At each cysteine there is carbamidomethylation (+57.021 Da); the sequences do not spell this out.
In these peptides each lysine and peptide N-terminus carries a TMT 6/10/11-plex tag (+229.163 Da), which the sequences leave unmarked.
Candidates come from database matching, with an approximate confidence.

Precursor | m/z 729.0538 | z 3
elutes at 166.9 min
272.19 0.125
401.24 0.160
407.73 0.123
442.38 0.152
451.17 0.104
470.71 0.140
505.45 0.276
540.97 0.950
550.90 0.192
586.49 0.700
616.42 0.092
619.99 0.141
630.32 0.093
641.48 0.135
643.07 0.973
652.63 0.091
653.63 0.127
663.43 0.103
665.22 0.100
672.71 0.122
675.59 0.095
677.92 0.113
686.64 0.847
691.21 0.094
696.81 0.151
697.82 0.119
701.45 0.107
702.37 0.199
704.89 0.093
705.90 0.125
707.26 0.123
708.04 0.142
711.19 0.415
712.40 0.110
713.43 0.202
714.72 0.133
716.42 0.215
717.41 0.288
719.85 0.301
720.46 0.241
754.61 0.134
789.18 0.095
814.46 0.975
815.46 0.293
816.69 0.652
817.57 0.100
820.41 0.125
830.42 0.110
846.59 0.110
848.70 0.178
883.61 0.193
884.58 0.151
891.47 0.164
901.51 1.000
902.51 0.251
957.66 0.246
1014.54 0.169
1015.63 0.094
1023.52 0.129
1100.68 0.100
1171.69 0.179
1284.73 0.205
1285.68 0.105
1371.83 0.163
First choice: IALNLEGCALSPTSQEPR [almost certain, 99%]
Calculated mass: 2184.1412 Da; Intensity explained: 52%; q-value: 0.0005; Protein match: Opioid growth factor receptor (Ogfr, Q99PG2); Protein positions: 393-410; Species: Mus musculus; Precursor neutral mass: 2184.140 Da
Fragment matches:
272.19 0.125 [y2]
401.24 0.160 [y3]
407.73 0.123 [y7^2+]
442.38 0.152 [unknown]
451.17 0.104 [unknown]
470.71 0.140 [unknown]
505.45 0.276 [unknown]
540.97 0.950 [unknown]
550.90 0.192 [unknown]
586.49 0.700 [b9^2+]
616.42 0.092 [y5]
619.99 0.141 [unknown]
630.32 0.093 [unknown]
641.48 0.135 [b4]
643.07 0.973 [b10^2+]
652.63 0.091 [unknown]
653.63 0.127 [unknown]
663.43 0.103 [unknown]
665.22 0.100 [unknown]
672.71 0.122 [unknown]
675.59 0.095 [unknown]
677.92 0.113 [unknown]
686.64 0.847 [b11^2+]
691.21 0.094 [unknown]
696.81 0.151 [unknown]
697.82 0.119 [unknown]
701.45 0.107 [unknown]
702.37 0.199 [unknown]
704.89 0.093 [unknown]
705.90 0.125 [unknown]
707.26 0.123 [unknown]
708.04 0.142 [unknown]
711.19 0.415 [unknown]
712.40 0.110 [unknown]
713.43 0.202 [unknown]
714.72 0.133 [unknown]
716.42 0.215 [y13^2+]
717.41 0.288 [y6]
719.85 0.301 [unknown]
720.46 0.241 [unknown]
754.61 0.134 [b5]
789.18 0.095 [unknown]
814.46 0.975 [y7]
815.46 0.293 [y7 iso1]
816.69 0.652 [unknown]
817.57 0.100 [unknown]
820.41 0.125 [unknown]
830.42 0.110 [unknown]
846.59 0.110 [unknown]
848.70 0.178 [unknown]
883.61 0.193 [b6]
884.58 0.151 [unknown]
891.47 0.164 [unknown]
901.51 1.000 [y8]
902.51 0.251 [y8 iso1]
957.66 0.246 [b16^2+]
1014.54 0.169 [y9]
1015.63 0.094 [y9 iso1]
1023.52 0.129 [unknown]
1100.68 0.100 [b8]
1171.69 0.179 [b9]
1284.73 0.205 [b10]
1285.68 0.105 [b10 iso1]
1371.83 0.163 [b11]

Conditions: The sample was obtained from Mus musculus. The study tests whether alternative complement pathway factor B (Cfb) is needed for sub-RPE deposit formation in Efemp1 R345W knock-in mice, a model with features of age-related macular degeneration. Eye proteomes from aged mice of different genotypes were compared by TMT11 multiplexed quantitative proteomics. All runs are fractions of one pooled labelled sample. Proteins were proteolysed with trypsin. The instrument in this experiment was Orbitrap Fusion Lumos; ions were fragmented by CID. Fragments were measured at unit resolution, so match them within 0.5 m/z.